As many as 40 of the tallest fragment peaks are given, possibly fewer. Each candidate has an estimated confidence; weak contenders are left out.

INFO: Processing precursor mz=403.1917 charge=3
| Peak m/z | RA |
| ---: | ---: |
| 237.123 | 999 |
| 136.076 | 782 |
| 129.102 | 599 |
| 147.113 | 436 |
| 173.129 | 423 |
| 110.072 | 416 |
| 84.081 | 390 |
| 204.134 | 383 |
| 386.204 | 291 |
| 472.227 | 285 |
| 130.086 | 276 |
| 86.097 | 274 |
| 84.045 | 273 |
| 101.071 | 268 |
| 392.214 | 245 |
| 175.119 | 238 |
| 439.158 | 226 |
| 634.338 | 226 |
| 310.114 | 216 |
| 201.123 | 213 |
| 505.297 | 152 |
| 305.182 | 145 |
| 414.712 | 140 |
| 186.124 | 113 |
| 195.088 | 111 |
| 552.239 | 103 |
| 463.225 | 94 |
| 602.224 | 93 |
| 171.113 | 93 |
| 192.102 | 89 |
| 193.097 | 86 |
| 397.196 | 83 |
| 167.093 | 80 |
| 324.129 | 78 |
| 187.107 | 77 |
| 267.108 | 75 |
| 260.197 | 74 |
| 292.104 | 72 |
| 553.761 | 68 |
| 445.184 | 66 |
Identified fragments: 147.113: y1, 204.134: y2, 305.182: y3, 392.214: y4, 505.297: y5, 634.338: y6, 386.204: y7 2+, 414.712: y8 2+, 472.227: y9 2+, 553.761: y10 2+, 129.102: y1-H2O, 130.086: y1-NH3, 186.124: y2-H2O, 187.107: y2-NH3, 463.225: y9-H2O 2+, 237.123: a2, 167.093: GH-CO internal, 173.129: IS-CO internal, 195.088: GH internal, 201.123: IS internal, 267.108: HE internal, 310.114: DGH internal, 324.129: GHE internal, 439.158: DGHE internal, 84.045: E-H2O immonium, 84.081: K-NH3 immonium, 86.097: L/I immonium, 110.072: H immonium, 136.076: Y immonium
Sequences that fit:
* TYDGHEISTGK: confident
Chemical formula: C51H78N14O20
Calculated mass: 1206.5517 Da
Mass error: +1.3 ppm
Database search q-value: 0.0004
Taxon: Caenorhabditis elegans

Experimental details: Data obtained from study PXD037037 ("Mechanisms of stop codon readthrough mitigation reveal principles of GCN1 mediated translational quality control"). The study's record names Caenorhabditis elegans and Homo sapiens. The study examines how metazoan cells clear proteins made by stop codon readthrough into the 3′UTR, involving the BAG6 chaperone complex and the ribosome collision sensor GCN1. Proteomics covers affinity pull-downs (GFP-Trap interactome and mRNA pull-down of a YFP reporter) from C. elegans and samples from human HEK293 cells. The proteins underwent trypsin digestion. The peptide ions were fragmented by HCD; the mass spectrometer was Q Exactive HF.